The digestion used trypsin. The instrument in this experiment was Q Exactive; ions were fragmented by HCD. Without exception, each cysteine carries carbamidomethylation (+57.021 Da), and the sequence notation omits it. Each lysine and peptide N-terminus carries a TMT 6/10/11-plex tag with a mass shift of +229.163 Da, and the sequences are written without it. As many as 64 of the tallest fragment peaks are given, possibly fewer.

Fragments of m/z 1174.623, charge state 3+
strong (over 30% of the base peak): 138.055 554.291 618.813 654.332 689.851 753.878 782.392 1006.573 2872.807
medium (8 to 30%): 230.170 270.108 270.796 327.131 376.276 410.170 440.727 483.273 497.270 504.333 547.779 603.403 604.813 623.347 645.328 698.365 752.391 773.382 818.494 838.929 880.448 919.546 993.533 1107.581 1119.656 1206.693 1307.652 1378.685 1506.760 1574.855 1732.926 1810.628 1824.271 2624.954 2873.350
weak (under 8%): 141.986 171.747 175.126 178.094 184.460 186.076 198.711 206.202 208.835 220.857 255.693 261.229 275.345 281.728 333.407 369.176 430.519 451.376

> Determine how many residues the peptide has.
Number of residues: 29.

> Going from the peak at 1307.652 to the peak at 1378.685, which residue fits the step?
The two peaks differ by 71.033; this matches alanine (A), residue mass 71.037.

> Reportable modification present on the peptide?
Nope.

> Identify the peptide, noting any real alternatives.
QQHEQLNEAAQGILTGPGDVSLSTSQVQK (high, 99%)

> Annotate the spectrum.
654.332 b9++; 618.813 b8++; 689.851 b10++; 782.392 b12++; 1006.573 y7; 753.878 b11++; 554.291 b7++; 1206.693 y9; 440.727 b5++; 1307.652 b9; 880.448 b5; 818.494 y5; 497.270 b6++; 504.333 y2; 1732.926 y15; 993.533 b6; 752.391 b4; 1378.685 b10; 623.347 b3; 603.403 y3; 1506.760 b11; 1119.656 y8; 838.929 b13++; 919.546 y6; 270.108 internal-PGD; 1574.855 y13; 1107.581 b7; 773.382 b12-H2O++; 230.170 intact tag; 327.131 internal-GPGD; 376.276 y1; 645.328 b9-H2O++; 369.176 internal-PGDV

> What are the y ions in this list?
y1, y2, y3, y5, y6, y7, y8, y9, y13 and y15.